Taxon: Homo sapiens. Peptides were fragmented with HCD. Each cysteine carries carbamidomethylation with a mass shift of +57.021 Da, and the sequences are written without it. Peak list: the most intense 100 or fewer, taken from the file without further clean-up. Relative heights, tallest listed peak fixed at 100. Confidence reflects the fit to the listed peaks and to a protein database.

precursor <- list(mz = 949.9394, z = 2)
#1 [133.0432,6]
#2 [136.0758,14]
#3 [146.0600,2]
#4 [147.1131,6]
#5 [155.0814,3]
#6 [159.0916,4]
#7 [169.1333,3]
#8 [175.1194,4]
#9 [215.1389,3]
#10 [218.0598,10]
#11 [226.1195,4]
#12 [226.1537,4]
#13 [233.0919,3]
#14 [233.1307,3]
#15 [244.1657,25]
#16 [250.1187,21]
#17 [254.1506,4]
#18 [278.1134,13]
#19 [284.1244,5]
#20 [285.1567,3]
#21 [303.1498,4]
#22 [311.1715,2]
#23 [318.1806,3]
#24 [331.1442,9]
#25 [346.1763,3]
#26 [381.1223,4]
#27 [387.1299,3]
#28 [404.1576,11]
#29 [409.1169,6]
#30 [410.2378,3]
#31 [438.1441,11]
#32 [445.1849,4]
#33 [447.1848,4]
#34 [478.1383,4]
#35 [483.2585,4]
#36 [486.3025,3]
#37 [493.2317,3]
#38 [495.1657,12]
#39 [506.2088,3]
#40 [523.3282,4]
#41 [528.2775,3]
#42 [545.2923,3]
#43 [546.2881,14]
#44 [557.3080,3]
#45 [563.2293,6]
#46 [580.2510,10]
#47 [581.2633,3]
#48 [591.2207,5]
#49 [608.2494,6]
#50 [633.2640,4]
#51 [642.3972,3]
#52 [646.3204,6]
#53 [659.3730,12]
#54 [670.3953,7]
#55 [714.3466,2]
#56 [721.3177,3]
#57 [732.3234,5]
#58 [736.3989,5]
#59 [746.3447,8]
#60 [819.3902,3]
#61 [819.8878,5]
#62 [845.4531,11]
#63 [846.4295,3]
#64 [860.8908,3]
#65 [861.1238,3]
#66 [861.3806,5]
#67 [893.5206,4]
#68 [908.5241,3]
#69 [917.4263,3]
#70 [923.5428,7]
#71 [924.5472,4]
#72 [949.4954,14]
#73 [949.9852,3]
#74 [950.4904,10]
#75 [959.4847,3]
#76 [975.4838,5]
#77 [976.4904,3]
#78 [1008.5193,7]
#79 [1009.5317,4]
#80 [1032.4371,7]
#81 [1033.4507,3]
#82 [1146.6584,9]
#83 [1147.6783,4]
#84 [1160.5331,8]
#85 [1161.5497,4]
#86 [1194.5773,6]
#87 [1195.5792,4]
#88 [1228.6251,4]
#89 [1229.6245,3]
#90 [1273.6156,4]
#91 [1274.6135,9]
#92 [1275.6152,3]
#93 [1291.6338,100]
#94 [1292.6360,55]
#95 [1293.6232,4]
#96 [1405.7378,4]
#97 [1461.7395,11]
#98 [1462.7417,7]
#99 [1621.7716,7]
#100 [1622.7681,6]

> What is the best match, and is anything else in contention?
NYCGLPGEYWLGNDKI
Est. probability: 0.99

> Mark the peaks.
133.0432 immonium C(cam)
136.0758 immonium Y
155.0814 internal-PG
159.0916 immonium W
218.0598 internal-CG
250.1187 a2+
278.1134 b2+
284.1244 internal-PGE
285.1567 internal-LGN
331.1442 internal-CGL
381.1223 internal-YCG
438.1441 b3+
447.1848 internal-PGEY
478.1383 b4-NH3+
495.1657 b4+
528.2775 y5-H2O+
546.2881 y5+
580.2510 a5+
591.2207 b5-NH3+
608.2494 b5+
633.2640 internal-PGEYW
646.3204 y11++
659.3730 y6+
845.4531 y7+
1008.5193 y8+
1009.5317 y8+ isotope
1194.5773 y10+
1195.5792 y10+ isotope
1273.6156 y11-H2O+
1274.6135 y11-NH3+
1275.6152 y11-NH3+ isotope
1291.6338 y11+
1292.6360 y11+ isotope
1461.7395 y13+
1462.7417 y13+ isotope
1621.7716 y14+
1622.7681 y14+ isotope

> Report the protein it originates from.
Fibrinogen beta chain (FGB, P02675), residues 314 to 329.

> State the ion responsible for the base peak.
That peak, m/z 1291.6338, is y11+: the last 11 residues (PGEYWLGNDKI), charge 1+.

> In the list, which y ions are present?
y5, y6, y7, y8, y10, y11, y13 and y14.